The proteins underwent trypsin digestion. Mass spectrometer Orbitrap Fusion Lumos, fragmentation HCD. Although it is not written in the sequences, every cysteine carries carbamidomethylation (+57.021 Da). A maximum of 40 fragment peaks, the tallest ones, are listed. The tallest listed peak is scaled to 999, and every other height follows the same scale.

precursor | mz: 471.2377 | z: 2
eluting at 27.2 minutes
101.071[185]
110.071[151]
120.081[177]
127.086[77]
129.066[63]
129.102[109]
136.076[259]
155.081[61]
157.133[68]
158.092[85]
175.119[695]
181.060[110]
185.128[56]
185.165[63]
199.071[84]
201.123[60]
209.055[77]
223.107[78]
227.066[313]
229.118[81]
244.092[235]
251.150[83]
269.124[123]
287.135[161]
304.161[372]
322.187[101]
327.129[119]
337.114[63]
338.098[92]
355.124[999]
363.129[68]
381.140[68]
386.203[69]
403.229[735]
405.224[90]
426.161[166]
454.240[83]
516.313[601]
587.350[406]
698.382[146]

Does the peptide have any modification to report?
Yes. What should be reported: cyclisation to pyroglutamate on the N-terminus.

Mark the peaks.
y1+	175.119
y2+	304.161
y3+	403.229
y4+	516.313
y5+	587.350
b2+	227.066
b3+	355.124
b4+	426.161
y1-NH3+	158.092
y2-NH3+	287.135
y3-NH3+	386.203
y6-NH3+	698.382
b2-H2O+	209.055
b3-H2O+	337.114
b3-NH3+	338.098
a2+	199.071
a3+	327.129
internal-AL-CO	157.133
internal-AL	185.128
internal-VE-CO	201.123
internal-VE	229.118
internal-DQ	244.092
immonium Q	101.071

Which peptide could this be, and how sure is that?
[Gln->pyro-Glu]-QDQALVER
Probability: 99%

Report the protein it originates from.
Uncharacterized protein (O3P69_015884, A0AAW0T7W8), residues 139 to 146.

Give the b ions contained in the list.
b2, b3 and b4.

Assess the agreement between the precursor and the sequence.
Referenced to the computed m/z of 471.2380, the error is -0.6 ppm.

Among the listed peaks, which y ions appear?
y1, y2, y3, y4 and y5.